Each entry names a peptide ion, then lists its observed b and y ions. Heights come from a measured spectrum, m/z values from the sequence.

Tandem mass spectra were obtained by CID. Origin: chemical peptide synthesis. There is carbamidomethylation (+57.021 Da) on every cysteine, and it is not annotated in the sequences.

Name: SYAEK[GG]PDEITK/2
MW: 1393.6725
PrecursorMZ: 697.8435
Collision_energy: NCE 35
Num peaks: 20
248.1605 5 y2+
251.1026 9 b2+
322.1397 10 b3+
361.2445 7 y3+
451.1823 10 b4+
472.7560 25 y7++
490.2871 15 y4+
537.2773 11 y8++
572.7958 100 y9++
574.2669 2 b9++
605.3141 4 y5+
654.3275 6 y10++
702.3668 76 y6+
905.4000 5 b7+
944.5048 44 y7+
1034.4425 5 b8+
1073.5474 18 y8+
1144.5845 17 y9+
1147.5266 7 b9+
1248.5742 5 b10+

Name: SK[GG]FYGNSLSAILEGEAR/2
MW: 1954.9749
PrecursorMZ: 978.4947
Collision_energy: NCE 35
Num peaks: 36
330.1772 10 b2+
375.1987 2 y3+
432.2201 28 y4+
477.2456 21 b3+
561.2627 32 y5+
585.2829 1 b10++
630.3331 1 y12++
640.3090 24 b4+
641.8250 2 b11++
674.3468 100 y6+
697.3304 9 b5+
698.3670 3 b12++
762.8883 3 b13++
787.4308 36 y7+
811.3734 13 b6+
813.9097 4 y15++
855.9203 1 b15++
858.4680 28 y8+
898.4053 9 b7+
934.9787 2 y16++
945.5000 59 y9+
1011.4894 19 b8+
1058.5841 21 y10+
1098.5215 11 b9+
1145.6161 32 y11+
1169.5586 14 b10+
1259.6591 13 y12+
1282.6426 37 b11+
1316.6804 54 y13+
1395.7267 18 b12+
1479.7438 41 y14+
1524.7693 21 b13+
1581.7908 2 b14+
1626.8123 39 y15+
1710.8334 7 b15+
1781.8705 4 b16+

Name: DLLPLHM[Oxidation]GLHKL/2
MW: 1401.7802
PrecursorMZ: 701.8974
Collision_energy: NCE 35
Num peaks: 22
229.1183 8 b2+
260.1969 5 y2+
342.2024 5 b3+
397.2558 6 y3+
426.2314 5 y7++
439.2551 4 b4+
482.7735 2 y8++
531.2999 100 y9++
552.3392 7 b5+
567.3613 4 y5+
572.3026 4 b10++
587.8419 44 y10++
636.3501 31 b11++
644.3839 18 y11++
689.3981 4 b6+
714.3967 6 y6+
836.4335 2 b7+
851.4556 10 y7+
964.5397 3 y8+
1006.5390 5 b9+
1061.5924 38 y9+
1143.5979 7 b10+

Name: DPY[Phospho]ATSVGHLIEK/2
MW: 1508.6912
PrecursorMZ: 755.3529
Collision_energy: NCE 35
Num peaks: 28
276.1554 2 y2+
389.2395 3 y3+
456.1166 2 b3+
492.2797 1 y9++
502.3235 5 y4+
504.6948 3 b9++
527.1537 8 b4+
527.7982 2 y10++
561.2368 2 b10++
617.7788 2 b11++
628.2014 6 b5+
639.3824 5 y5+
649.3130 7 y11++
682.3001 3 b12++
696.4039 29 y6+
697.8394 100 y12++
715.2335 8 b6+
795.4723 7 y7+
814.3019 4 b7+
871.3234 2 b8+
882.5043 12 y8+
983.5520 13 y9+
1008.3823 2 b9+
1054.5891 8 y10+
1121.4663 4 b10+
1234.5504 8 b11+
1297.6188 1 y11+
1363.5930 5 b12+

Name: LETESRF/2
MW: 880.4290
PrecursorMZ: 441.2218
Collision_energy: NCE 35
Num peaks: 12
166.0863 4 y1+
243.1339 49 b2+
320.1585 3 y5++
322.1874 1 y2+
344.1816 5 b3+
358.6823 6 b6++
409.2194 9 y3+
473.2242 2 b4+
538.2620 9 y4+
639.3097 100 y5+
716.3574 8 b6+
768.3522 4 y6+

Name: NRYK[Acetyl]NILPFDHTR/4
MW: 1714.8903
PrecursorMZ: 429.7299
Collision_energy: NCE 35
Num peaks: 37
136.0793 2 b2++
175.1190 8 y1+
207.1164 1 y3++
240.1259 1 b5+++
258.1294 5 y6+++
271.1513 5 b2+
276.1666 2 y2+
277.8206 1 b6+++
295.8241 3 y7+++
302.6637 25 b4++
315.5153 1 b7+++
333.5188 3 y8+++
338.1641 4 y5++
347.8662 1 b8+++
359.6852 24 b5++
371.5331 8 y9+++
386.6905 88 y6++
396.8890 6 b9+++
413.2256 17 y3+
416.2272 43 b6++
434.2146 3 b3+
443.2325 100 y7++
472.7693 17 b7++
482.5894 7 y11+++
499.7745 31 y8++
514.6002 3 b12+++
521.2957 3 b8++
528.2525 2 y4+
534.6231 2 y12+++
556.7960 36 y9++
594.8298 22 b9++
604.3202 8 b4+
641.8488 2 y10++
675.3209 2 y5+
718.3631 12 b5+
772.3737 5 y6+
831.4471 6 b6+